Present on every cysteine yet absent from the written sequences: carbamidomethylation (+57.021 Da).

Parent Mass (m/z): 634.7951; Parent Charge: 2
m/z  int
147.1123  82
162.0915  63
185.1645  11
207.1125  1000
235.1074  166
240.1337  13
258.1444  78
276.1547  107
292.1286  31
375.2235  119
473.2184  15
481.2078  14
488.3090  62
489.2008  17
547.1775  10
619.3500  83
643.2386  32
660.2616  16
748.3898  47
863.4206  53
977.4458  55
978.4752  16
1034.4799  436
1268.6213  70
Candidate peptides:
1) SFGNDEMLVEK (confidence 99%)
PTMs: none; Monoisotopic mass: 1267.5755 Da; Explained intensity: 88%; Backbone bonds with an ion: 9 of 10; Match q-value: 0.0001; Taxon: Caenorhabditis elegans
Peak annotations: 147.1123 = y1, 207.1125 = a2, 235.1074 = b2, 258.1444 = y2-H2O, 276.1547 = y2, 292.1286 = b3, 375.2235 = y3, 488.3090 = y4, 489.2008 = int. DEML, 619.3500 = y5, 748.3898 = y6, 863.4206 = y7, 1034.4799 = y9

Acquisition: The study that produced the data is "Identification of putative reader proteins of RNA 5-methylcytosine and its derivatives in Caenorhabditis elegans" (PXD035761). This sample is of Caenorhabditis elegans origin. Sample conditions: material: whole worm lysate, RNA bait pulldown; time: gravid adult; medium: NGM plates with E. coli HB101. The enzyme used for digestion was trypsin. MS used: Q Exactive. Where isotope peaks gave a fragment's charge, it was converted to its singly charged m/z.